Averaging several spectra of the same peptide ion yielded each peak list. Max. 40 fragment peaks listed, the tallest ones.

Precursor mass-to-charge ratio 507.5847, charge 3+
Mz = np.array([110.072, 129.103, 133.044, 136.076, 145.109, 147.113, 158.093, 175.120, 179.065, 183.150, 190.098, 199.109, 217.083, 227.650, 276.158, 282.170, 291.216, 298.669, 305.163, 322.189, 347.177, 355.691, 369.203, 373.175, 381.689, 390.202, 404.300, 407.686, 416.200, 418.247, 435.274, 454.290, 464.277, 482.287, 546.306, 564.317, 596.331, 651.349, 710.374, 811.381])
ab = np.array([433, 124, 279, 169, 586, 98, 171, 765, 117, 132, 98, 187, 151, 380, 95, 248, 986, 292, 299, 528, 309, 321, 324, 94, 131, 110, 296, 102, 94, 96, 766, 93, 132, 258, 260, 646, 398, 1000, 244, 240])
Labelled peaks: imm H = 110.072 | imm C(cam) = 133.044 | tag ion = 145.109 | y1-NH3 = 158.093 | y1 = 175.120 | int(SE) = 217.083 | b1 = 282.170 | b4^2 = 298.669 | y2-NH3 = 305.163 | y2 = 322.189 | b5-NH3^2 = 347.177 | b5^2 = 355.691 | b2 = 369.203 | int(ELF) = 390.202 | y3-NH3 = 418.247 | y3 = 435.274 | a3 = 454.290 | b3-H2O = 464.277 | b3 = 482.287 | y4-H2O = 546.306 | y4 = 564.317 | b4 = 596.331 | y5 = 651.349 | b5 = 710.374 | y6 = 811.381
Potential peptides:
1) (itraq4)-HSLNNC(cam)SELFR [confident]
Matched intensity: 74% | Bond coverage: 10 of 10 | Order not shown by the fragments: none

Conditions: Sample origin: Plasmodium falciparum. Ions fragmented via HCD.